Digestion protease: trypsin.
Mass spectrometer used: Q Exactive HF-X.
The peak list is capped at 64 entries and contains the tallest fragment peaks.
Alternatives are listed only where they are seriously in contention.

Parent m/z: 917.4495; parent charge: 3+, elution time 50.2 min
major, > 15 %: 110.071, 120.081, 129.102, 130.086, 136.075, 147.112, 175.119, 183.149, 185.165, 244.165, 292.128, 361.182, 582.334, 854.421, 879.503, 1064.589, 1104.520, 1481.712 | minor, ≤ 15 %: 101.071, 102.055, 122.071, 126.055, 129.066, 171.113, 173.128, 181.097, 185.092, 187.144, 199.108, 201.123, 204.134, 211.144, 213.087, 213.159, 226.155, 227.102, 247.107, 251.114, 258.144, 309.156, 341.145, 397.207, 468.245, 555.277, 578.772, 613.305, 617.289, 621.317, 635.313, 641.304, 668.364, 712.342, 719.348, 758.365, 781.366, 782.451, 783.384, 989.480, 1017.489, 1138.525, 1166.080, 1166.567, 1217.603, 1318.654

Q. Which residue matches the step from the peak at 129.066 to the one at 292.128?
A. A residue mass of 163.063, that of tyrosine (Y), matches the observed gap of 163.062.

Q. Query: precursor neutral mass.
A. Computed: 2749.327 Da. Method: (m/z − 1.00728) × 3.

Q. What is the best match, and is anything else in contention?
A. GAYQNDEIKHIYTLSYADLSASYK
Confidence: confident

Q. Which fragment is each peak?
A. 147.112 (y1) | 397.207 (y3) | 199.108 (y3²⁺) | 468.245 (y4) | 555.277 (y5) | 668.364 (y6) | 783.384 (y7) | 854.421 (y8) | 1017.489 (y9) | 1104.520 (y10) | 1217.603 (y11) | 1318.654 (y12) | 1481.712 (y13) | 1166.080 (y20²⁺) | 129.066 (b2) | 292.128 (b3) | 578.772 (b10²⁺) | 635.313 (b11²⁺) | 129.102 (y1-H2O) | 130.086 (y1-NH3) | 1138.525 (b10-H2O) | 758.365 (b13-H2O²⁺) | 101.071 (a2) | 173.128 (internal-LS-CO) | 201.123 (internal-LS) | 102.055 (E immonium) | 110.071 (H immonium) | 136.075 (Y immonium)

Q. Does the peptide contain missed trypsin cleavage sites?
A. The chain stayed uncut after K9, which makes 1.